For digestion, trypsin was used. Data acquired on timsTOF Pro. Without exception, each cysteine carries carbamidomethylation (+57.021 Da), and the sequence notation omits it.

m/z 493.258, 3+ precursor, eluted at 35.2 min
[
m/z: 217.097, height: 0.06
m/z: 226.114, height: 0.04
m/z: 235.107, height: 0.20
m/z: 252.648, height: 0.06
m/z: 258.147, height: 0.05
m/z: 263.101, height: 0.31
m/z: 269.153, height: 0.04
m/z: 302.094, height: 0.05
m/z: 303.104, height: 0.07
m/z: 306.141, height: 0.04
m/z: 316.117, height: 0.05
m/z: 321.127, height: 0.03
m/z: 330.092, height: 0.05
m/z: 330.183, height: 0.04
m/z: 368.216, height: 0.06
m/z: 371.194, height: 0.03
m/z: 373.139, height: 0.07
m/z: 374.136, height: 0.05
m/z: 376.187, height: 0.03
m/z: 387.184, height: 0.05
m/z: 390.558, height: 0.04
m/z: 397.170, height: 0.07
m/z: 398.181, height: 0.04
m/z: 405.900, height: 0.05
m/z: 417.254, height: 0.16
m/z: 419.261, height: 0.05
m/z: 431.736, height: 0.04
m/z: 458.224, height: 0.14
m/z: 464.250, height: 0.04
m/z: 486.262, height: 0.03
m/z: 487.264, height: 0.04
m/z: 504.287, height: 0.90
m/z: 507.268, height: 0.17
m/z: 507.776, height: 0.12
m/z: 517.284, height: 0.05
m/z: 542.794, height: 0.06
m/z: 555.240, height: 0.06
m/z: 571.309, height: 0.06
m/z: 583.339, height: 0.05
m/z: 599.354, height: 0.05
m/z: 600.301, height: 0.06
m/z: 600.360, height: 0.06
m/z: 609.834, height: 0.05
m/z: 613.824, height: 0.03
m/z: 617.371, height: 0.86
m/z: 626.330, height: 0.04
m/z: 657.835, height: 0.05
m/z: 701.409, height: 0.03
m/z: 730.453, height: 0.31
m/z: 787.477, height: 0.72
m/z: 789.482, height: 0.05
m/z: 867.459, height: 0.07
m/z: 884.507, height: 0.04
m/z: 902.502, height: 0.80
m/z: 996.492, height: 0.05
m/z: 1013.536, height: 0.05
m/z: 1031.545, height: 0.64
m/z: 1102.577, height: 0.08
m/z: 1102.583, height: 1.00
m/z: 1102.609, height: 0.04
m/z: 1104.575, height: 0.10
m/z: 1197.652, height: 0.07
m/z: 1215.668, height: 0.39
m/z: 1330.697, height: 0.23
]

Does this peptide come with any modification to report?
No, none.

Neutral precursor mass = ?
The neutral mass is 1476.752 Da, from (m/z − 1.00728) × 3.

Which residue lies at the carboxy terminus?
Arginine (R)

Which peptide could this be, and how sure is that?
1) FDLAEDGLLSNKR (near certain, 99%)

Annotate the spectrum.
[(417.254, "y3"), (504.287, "y4"), (252.648, "y4++"), (617.371, "y5"), (730.453, "y6"), (787.477, "y7"), (902.502, "y8"), (1031.545, "y9"), (1102.583, "y10"), (1215.668, "y11"), (1330.697, "y12"), (263.101, "b2"), (376.187, "b3"), (599.354, "y5-H2O"), (1013.536, "y9-H2O"), (507.268, "y9-H2O++"), (542.794, "y10-H2O++"), (1197.652, "y11-H2O"), (235.107, "a2")]

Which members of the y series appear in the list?
y3, y4, y5, y6, y7, y8, y9, y10, y11 and y12.

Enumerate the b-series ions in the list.
b2 and b3.

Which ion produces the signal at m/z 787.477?
At m/z 787.477 the ion is y7, which denotes the last 7 residues (GLLSNKR), charge 1+.

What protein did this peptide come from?
D-xylonolactone lactonase (xylC, Q9A9Z1), residues 169 to 181.